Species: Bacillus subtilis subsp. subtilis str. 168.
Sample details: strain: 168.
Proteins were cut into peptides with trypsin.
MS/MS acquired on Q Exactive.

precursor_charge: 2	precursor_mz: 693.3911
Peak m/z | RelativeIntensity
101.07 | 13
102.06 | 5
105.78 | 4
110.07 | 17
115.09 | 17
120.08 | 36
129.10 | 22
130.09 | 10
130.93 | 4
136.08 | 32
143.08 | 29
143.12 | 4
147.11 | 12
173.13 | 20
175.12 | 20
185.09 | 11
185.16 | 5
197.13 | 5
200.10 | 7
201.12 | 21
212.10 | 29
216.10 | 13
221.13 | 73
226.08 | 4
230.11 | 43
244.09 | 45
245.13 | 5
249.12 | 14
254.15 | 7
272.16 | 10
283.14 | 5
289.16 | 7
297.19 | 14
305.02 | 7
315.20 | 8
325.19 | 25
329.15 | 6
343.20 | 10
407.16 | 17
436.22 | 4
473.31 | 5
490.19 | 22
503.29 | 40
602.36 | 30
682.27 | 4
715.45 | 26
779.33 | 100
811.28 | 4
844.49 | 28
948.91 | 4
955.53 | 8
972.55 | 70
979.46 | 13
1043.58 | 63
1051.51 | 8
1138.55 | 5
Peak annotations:
972.55	y8
1043.58	y9
230.11	b3
503.29	y4
602.36	y5
212.10	b3-18
143.08	b2
844.49	y7
715.45	y6
325.19	b4-18
201.12	int. SL
175.12	y1
173.13	int. SL-28
115.09	a2
101.07	imm(Q)
343.20	b4
272.16	int. ASL
315.20	a4
955.53	y8-17
254.15	int. ASL-18
289.16	y2
200.10	int. AQ
329.15	int. AQE
102.06	imm(E)
Proposed peptides:
* AASLAQEIVTLNR - 99%
Modifications: none; Formula: C59H104N18O20; Calculated monoisotopic mass: 1384.7674 Da; Error: +0.2 ppm; Explained intensity: 51%; Cleavages seen: 10 of 12; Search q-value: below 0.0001; From protein: DNA primase (dnaG, P05096); Species: Bacillus subtilis; Order not shown by the fragments: T10-L11